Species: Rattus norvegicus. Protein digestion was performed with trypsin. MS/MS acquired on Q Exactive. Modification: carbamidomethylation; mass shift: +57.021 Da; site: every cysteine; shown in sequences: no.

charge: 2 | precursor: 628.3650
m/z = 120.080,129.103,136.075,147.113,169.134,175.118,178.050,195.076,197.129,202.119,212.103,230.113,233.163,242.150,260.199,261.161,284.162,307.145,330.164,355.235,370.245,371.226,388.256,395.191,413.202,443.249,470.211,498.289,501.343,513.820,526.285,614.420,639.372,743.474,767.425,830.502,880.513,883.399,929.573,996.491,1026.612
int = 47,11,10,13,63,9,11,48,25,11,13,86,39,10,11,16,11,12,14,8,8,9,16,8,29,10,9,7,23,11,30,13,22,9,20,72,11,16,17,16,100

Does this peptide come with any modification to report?
No, nothing to report.

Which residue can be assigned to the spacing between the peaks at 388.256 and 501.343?
The separation is 113.087, consistent with leucine or isoleucine (L/I) at residue mass 113.084.

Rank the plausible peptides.
TQPVSEILQLK
Est. probability: 0.99

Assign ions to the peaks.
y1-H2O	129.103
y1	147.113
internal-PV-CO	169.134
internal-PV	197.129
a2	202.119
b2-H2O	212.103
b2	230.113
internal-LQ	242.150
y2	260.199
internal-PVS	284.162
internal-ILQ	355.235
y3-H2O	370.245
y3-NH3	371.226
y3	388.256
internal-PVSE	413.202
internal-SEIL	443.249
y4	501.343
y9^2	513.820
y5	614.420
internal-PVSEIL	639.372
y6	743.474
y7	830.502
y8	929.573
y9	1026.612

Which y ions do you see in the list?
y1, y2, y3, y4, y5, y6, y7, y8 and y9.

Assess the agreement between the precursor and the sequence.
The mass error is -2.3 ppm, as the calculated m/z is 628.3665.

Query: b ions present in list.
b2.

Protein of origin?
Ectonucleotide pyrophosphatase/phosphodiesterase family member 3 (Enpp3, P97675), residues 855 to 865 (shared; other genes: 1).